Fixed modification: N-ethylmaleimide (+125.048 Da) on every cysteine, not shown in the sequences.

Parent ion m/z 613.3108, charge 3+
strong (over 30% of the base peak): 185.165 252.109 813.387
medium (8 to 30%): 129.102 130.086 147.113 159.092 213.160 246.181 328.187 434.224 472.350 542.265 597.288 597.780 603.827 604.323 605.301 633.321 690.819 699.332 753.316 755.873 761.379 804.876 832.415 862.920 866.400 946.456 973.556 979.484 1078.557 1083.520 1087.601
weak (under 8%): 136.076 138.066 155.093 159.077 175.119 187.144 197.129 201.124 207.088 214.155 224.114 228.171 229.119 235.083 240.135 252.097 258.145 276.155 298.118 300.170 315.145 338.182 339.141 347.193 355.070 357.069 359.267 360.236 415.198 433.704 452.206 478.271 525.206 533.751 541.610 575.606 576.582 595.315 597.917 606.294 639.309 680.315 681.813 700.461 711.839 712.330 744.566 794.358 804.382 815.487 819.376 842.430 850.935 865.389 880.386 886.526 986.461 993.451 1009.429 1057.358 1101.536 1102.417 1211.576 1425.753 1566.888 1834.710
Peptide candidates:
* LVDLWQHNAQAQSAEK, 99%
Elemental formula: C80H124N24O26 | Calculated monoisotopic mass: 1836.9119 Da | Bond coverage: 14 of 15 | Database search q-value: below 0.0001 | Neutral mass: 1836.911 Da | Residues whose order the peaks leave open: A11-Q12
Assigned peaks: 129.102 is y1-H2O, 130.086 is y1-NH3, 147.113 is y1, 159.077 is int(SA), 159.092 is W immonium, 185.165 is a2, 201.124 is int(DL-CO), 213.160 is b2, 229.119 is int(DL), 258.145 is y2-H2O, 276.155 is y2, 300.170 is int(LW), 315.145 is int(WQ), 328.187 is b3, 347.193 is y3, 415.198 is int(DLW), 434.224 is y4, 452.206 is int(WQH), 533.751 is y10-NH3++, 542.265 is y10++, 597.288 is y11-H2O++, 597.780 is y11-NH3++, 606.294 is y11++, 633.321 is y6, 690.819 is y12-NH3++, 699.332 is y12++, 755.873 is y13++, 761.379 is y7, 804.382 is y14-H2O++, 804.876 is y14-NH3++, 813.387 is y14++, 832.415 is y8, 862.920 is y15++, 946.456 is y9, 1083.520 is y10, 1211.576 is y11
Probably co-isolated: HNSADLDLIVK (2+), giving 246.181 is y2, 252.109 is b2, 339.141 is b3, 359.267 is y3, 472.350 is y4, 525.206 is b5, 700.461 is y6, 753.316 is b7, 815.487 is y7, 866.400 is b8, 886.526 is y8, 973.556 is y9, 979.484 is b9, 1078.557 is b10, 1087.601 is y10

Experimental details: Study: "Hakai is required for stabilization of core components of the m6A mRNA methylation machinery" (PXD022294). The biological material was derived from Drosophila melanogaster. The study asks how the E3 ubiquitin ligase Hakai contributes to the m6A mRNA methyltransferase complex in Drosophila S2R+ cells. Proteome analyses compared Hakai-depleted cells with lacZ dsRNA control cells using SILAC forward and reverse label swaps, and label-free proteomes were acquired for control knockdowns. Conditions of this sample: strain: S2R+; material: cells; genotype: control knockdown (lacZ dsRNA). Enzymatic digestion was performed using trypsin. Precursors were fragmented using HCD; instrument: Q Exactive Plus.